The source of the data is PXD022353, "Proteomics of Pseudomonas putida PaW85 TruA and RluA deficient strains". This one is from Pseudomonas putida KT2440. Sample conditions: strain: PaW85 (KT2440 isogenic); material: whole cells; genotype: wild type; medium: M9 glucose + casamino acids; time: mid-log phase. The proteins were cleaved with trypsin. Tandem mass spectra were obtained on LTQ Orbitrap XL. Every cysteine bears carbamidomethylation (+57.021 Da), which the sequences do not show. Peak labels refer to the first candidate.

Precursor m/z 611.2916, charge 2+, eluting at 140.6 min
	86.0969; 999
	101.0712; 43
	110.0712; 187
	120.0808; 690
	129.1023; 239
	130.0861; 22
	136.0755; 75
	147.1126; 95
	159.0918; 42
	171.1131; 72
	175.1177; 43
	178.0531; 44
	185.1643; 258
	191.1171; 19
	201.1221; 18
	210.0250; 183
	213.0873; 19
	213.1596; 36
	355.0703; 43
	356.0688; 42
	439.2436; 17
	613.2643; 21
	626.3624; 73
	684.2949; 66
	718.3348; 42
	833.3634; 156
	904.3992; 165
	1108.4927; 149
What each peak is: 147.1126: y1; 718.3348: y6; 833.3634: y7; 904.3992: y8; 1108.4927: y10; 171.1131: b2; 129.1023: y1-18; 130.0861: y1-17; 86.0969: imm L/I; 120.0808: imm F; 136.0755: imm Y
Likeliest peptide: LGFADSSSFYK (almost certain, 99%)
Mods: none
Monoisotopic mass: 1220.5714 Da
Precursor error: -2.2 ppm
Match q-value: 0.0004
Protein match: Transcriptional regulator, AraC family (PP_2211, Q88KS8)
Residues: 306-316
Measured neutral mass: 1220.569 Da
Order not shown by the fragments: S6-Y10